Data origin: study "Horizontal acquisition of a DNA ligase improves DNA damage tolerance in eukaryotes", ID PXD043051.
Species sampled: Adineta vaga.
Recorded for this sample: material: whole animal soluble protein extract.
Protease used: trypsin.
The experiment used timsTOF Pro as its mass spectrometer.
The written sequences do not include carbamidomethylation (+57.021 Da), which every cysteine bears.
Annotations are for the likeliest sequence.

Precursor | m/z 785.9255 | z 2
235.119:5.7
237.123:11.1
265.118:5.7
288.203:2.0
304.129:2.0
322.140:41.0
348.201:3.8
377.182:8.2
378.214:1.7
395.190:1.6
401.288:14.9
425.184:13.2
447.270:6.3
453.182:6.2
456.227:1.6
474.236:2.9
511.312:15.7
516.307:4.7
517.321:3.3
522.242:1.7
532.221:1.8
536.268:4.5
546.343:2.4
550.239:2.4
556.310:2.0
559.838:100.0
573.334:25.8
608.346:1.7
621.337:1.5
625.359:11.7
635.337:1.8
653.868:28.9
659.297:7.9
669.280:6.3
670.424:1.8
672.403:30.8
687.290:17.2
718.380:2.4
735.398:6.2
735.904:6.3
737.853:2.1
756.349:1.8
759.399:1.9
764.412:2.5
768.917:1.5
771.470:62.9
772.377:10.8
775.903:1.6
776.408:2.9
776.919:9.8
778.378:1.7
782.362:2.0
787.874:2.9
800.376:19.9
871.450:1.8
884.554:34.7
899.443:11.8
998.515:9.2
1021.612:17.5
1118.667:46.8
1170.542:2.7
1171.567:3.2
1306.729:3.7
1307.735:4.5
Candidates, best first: unidentified
Observed mass: 1569.836 Da